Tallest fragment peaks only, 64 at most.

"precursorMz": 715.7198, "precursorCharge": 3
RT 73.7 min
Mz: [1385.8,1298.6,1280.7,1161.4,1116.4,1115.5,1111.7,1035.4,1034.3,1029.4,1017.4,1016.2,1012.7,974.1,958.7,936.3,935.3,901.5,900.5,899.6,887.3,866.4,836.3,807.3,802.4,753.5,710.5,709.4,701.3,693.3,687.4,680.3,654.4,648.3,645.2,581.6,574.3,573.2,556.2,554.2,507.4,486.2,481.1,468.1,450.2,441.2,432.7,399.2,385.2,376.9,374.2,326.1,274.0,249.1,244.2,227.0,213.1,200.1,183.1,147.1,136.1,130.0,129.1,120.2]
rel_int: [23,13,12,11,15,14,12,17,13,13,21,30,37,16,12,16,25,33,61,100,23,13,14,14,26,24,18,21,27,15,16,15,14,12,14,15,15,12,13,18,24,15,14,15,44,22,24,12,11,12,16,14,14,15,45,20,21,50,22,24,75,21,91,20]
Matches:
* QVFTDVASGEVLPDLAEKVK, 90%
PTMs: none
Formula: C96H157N23O32
Error: +0.5 ppm
Bond coverage: 9 of 19
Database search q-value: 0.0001
Source protein: Tetratricopeptide repeat protein 27 (ttc27.L, A0A1L8G7S0)
Residues: 801-820
Organism: Xenopus laevis
Matched peaks: 120.2 = F immonium | 129.1 = y1-H2O | 147.1 = y1 | 200.1 = a2 | 374.2 = y3 | 450.2 = y8^2 | 486.2 = y14^3 or y4-NH3 | 556.2 = y10^2 or y5-H2O | 573.2 = b5-H2O | 574.3 = y5 | 687.4 = y6 | 693.3 = y13^2 | 802.4 = y7 | 899.6 = y8 | 900.5 = y8+i | 1012.7 = y9 | 1034.3 = b10 | 1111.7 = y10 | 1115.5 = b11-H2O

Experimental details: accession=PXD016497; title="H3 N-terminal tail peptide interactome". Sample origin: Xenopus laevis. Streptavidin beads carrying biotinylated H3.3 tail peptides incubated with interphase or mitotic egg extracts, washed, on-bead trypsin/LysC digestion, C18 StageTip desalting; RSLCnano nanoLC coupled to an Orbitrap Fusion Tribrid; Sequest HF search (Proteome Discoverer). Experimental condition: material: egg extract; extract: biotinylated H3.3 N-terminal tail peptide pull-down, streptavidin beads. Digested with trypsin. Fragment ions were generated by HCD. Expect fragment mass errors of up to 0.5 m/z.